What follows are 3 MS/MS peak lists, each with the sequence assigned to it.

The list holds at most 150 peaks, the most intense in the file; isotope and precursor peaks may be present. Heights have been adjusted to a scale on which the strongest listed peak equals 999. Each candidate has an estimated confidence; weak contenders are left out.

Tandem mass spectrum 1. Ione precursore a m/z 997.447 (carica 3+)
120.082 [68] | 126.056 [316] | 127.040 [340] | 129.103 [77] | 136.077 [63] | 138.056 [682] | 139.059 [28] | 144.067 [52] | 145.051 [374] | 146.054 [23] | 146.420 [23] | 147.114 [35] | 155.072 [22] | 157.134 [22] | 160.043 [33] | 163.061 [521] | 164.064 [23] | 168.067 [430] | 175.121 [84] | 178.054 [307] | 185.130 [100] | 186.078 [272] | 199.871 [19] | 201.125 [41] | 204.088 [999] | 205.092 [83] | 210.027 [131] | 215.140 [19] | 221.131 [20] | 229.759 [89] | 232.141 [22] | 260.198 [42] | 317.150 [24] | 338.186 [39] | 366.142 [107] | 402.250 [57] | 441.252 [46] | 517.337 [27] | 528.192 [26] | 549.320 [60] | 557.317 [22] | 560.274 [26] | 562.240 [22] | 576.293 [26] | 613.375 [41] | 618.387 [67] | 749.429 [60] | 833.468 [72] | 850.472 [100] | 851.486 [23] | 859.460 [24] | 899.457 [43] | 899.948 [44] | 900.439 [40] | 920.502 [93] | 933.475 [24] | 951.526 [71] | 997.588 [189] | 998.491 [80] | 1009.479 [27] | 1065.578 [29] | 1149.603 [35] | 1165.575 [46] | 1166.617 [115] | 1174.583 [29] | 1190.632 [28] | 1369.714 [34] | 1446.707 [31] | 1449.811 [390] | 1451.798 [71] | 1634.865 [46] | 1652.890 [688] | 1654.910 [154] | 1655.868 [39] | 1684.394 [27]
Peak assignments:
y1	147.114
y2	260.198
y5	517.337
y6	618.387
y7	749.429
y8	850.472
y9	951.526
y10	1065.578
y11	1166.617
b2	185.130
b9	933.475
b12	1190.632
y1-H2O	129.103
y11-NH3	1149.603
a2	157.134
ox HexNAc fragment	138.056
ox HexNAc fragment	144.067
ox HexNAc-2H2O	168.067
ox HexNAc-H2O	186.078
ox HexNAc	204.088
ox HexHexNAc	366.142
ox Hex2HexNAc	528.192
Y0	1449.811
Y1	1652.890
internal-VT	201.125
internal-TNT	317.150
ox HexNAc fragment 13C	139.059
ox HexNAc 13C	205.092
Proposed peptide: LAVTN(+1540.53)TTMTGTVLK
Confidence: strong
Could also be: n/a
Monoisotopic mass: 2989.3194 Da; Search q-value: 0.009

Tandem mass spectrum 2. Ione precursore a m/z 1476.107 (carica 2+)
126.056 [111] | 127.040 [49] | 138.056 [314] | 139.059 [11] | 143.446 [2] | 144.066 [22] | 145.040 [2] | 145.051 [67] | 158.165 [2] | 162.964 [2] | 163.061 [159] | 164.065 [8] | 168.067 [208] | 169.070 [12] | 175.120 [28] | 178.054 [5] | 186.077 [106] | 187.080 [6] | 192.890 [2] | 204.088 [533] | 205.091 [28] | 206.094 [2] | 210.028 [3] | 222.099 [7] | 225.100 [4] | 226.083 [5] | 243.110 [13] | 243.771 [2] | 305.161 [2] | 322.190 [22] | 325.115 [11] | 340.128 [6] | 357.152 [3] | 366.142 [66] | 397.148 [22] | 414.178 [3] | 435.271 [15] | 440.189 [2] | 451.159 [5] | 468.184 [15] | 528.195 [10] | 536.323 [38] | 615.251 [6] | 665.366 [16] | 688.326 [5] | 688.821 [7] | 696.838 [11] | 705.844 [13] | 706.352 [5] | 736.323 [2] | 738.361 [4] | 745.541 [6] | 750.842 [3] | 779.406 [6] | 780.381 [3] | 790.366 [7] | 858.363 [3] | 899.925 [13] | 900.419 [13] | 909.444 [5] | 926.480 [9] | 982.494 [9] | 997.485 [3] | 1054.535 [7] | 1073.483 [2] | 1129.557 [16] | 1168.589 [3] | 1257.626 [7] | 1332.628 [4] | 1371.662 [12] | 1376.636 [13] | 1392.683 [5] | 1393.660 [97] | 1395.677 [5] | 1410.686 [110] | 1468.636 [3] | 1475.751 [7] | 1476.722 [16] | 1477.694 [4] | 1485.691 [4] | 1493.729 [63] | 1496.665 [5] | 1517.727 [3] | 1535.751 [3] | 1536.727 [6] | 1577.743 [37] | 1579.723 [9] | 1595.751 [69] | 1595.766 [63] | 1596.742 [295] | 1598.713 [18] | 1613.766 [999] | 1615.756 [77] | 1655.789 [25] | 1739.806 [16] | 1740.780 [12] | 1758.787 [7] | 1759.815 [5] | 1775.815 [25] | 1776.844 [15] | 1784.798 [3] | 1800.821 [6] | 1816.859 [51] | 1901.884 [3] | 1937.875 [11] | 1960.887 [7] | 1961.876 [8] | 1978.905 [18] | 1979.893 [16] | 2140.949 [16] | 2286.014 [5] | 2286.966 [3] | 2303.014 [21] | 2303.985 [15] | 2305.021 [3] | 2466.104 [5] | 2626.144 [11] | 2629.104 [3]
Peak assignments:
y1	175.120
y2	322.190
y3	435.271
y4	536.323
y5	665.366
b2	243.110
b4-NH3	397.148
b5-NH3	468.184
ox HexNAc fragment	138.056
ox HexNAc fragment	144.066
ox HexNAc-2H2O	168.067
ox HexNAc-H2O	186.077
ox HexNAc	204.088
ox HexHexNAc	366.142
Y0(2+)	705.844
Y0	1410.686
Y1	1613.766
Y2	1816.859
Y3	1978.905
Y4	2140.949
Y5	2303.014
internal-NNGA	357.152
ox HexNAc fragment 13C	139.059
ox HexNAc-2H2O 13C	169.070
ox HexNAc-H2O 13C	187.080
ox HexNAc 13C	205.091
ox HexNAc 13C2	206.094
Y0(2+) 13C	706.352
Y3 13C	1979.893
Proposed peptide: QNNGAFN(+1540.53)ETLFR
Confidence: strong
Could also be: n/a
Monoisotopic mass: 2950.1973 Da; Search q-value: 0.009

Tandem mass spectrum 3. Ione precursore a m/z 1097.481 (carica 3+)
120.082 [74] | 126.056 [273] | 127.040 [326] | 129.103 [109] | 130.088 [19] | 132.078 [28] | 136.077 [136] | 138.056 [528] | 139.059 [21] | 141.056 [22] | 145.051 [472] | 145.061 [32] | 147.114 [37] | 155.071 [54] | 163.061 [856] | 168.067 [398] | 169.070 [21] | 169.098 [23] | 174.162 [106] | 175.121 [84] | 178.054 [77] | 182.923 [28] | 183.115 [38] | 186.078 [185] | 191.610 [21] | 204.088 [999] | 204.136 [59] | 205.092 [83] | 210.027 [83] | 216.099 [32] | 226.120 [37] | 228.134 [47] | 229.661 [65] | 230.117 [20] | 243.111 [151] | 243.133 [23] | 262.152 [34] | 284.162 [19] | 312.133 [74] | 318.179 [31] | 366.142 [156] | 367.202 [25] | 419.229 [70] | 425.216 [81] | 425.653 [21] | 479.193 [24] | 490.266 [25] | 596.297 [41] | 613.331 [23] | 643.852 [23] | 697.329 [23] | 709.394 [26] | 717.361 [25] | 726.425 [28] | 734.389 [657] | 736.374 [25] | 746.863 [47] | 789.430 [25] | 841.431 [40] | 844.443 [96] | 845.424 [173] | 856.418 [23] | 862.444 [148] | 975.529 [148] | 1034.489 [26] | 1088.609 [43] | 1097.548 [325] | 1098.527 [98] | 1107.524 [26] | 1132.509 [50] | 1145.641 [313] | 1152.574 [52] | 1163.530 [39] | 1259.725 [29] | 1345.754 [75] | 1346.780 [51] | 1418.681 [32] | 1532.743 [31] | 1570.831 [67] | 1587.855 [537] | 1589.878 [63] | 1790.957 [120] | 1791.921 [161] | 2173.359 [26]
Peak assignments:
y1	147.114
y2	204.136
y3	318.179
y4	419.229
y5	490.266
y7	734.389
y8	862.444
y9	975.529
y10	1088.609
y11	1145.641
y13	1345.754
b2	243.111
b6	613.331
b7	726.425
y1-H2O	129.103
y1-NH3	130.088
y7-NH3	717.361
y8-H2O	844.443
y8-NH3	845.424
b3-H2O	312.133
b4-H2O	425.216
b7-NH3	709.394
ox HexNAc fragment	138.056
ox HexNAc-2H2O	168.067
ox HexNAc-H2O	186.078
ox HexNAc	204.088
ox HexHexNAc	366.142
Y0	1587.855
Y1	1790.957
internal-QS	216.099
internal-QP	226.120
immonium F	120.082
ox HexNAc fragment 13C	139.059
ox HexNAc-2H2O 13C	169.070
ox HexNAc 13C	205.092
Proposed peptide: N(+1702.58)QSIGLIQPFATNGK
Confidence: strong
Could also be: n/a
Monoisotopic mass: 3289.4230 Da; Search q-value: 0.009

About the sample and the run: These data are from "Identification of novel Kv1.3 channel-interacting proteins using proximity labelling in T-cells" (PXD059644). The sample material stems from Homo sapiens. The protease used was trypsin. These spectra were measured on Q Exactive. Processing: isotope clusters collapsed and converted to charge 1; other peaks left as measured.